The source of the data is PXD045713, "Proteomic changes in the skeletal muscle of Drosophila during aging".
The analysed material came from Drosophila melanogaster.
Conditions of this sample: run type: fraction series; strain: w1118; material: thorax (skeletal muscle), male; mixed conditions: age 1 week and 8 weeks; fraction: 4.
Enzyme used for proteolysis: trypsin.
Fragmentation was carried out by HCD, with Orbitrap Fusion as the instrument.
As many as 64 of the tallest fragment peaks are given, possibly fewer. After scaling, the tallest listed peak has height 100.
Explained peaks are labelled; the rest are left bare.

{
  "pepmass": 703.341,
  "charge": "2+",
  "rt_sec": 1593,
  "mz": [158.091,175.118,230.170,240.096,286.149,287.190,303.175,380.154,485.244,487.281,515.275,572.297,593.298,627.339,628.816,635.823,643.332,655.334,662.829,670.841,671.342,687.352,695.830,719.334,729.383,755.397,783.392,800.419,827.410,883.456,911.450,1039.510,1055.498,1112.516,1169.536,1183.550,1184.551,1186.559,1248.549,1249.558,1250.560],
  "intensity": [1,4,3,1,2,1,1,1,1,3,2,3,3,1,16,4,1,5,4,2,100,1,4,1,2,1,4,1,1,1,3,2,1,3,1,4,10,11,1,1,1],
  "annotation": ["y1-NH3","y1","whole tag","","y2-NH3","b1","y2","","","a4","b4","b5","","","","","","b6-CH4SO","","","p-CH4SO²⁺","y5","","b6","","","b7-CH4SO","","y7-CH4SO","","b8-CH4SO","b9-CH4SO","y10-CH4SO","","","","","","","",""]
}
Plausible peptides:
- [+229.1629]-GGGNGM[+15.9949]QQQQR	fairly confident, 90%
Mods: a TMT 6/10/11-plex tag on the N-terminus and oxidation on M6
Formula: C51[13C]4H93N20[15N]O20S
Monoisotopic mass: 1404.6731 Da
Share of listed intensity explained: 65%
Cleavages seen: 6 of 10
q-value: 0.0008
Source protein: Trailer hitch, isoform H (tral, M9PF20)
Location: 328-338
Species: Drosophila melanogaster
Neutral mass: 1404.667 Da
Order taken from the database: G2-N4